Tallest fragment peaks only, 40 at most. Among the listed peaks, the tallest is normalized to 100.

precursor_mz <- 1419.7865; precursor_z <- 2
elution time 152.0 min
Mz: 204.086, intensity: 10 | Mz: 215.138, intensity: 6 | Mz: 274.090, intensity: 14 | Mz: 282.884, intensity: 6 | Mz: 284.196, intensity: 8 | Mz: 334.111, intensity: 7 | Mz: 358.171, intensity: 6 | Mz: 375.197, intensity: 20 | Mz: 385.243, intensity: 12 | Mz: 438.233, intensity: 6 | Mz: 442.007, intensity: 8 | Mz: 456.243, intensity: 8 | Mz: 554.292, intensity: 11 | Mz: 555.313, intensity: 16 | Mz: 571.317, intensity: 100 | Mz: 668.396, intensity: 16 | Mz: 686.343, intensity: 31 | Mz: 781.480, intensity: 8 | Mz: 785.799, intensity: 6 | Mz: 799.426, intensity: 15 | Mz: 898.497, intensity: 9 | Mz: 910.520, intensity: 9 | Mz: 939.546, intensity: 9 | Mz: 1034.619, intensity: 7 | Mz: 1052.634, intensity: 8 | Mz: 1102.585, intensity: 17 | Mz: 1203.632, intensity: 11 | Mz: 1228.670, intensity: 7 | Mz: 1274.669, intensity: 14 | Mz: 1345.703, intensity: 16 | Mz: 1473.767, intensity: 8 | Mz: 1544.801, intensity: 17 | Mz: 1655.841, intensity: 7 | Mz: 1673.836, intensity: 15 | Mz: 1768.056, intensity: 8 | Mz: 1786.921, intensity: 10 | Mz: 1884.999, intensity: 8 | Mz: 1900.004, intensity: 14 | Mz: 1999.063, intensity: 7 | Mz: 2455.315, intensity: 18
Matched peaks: 215.14 = int(LT), 284.20 = b3, 358.17 = y3-17, 375.20 = y3, 385.24 = b4, 456.24 = int(PGTSL), 554.29 = y5-17, 555.31 = int(PGTSLV), 571.32 = y5, 686.34 = y6, 799.43 = y7, 898.50 = y8, 939.55 = b10, 1034.62 = b11-18, 1052.63 = b11, 1102.59 = y10, 1203.63 = y11, 1274.67 = y12, 1345.70 = y13, 1473.77 = y14, 1544.80 = y15, 1655.84 = y16-18, 1673.84 = y16, 1786.92 = y17, 1900.00 = y18, 1999.06 = y19
Candidate: GLLTPGTSLVLLEAQAATGFVIDPVNNK - 0.99
PTMs: none; Formula: C128H212N32O40; Theoretical neutral mass: 2837.5539 Da; Precursor error: +1.6 ppm; Bonds covered: 17 of 27; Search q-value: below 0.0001

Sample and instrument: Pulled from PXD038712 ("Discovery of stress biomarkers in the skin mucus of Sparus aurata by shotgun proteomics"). The sample material stems from Sparus aurata. Sample conditions: material: skin mucus; treatment: hypoxia. Proteins were digested with trypsin. Measured on Q Exactive.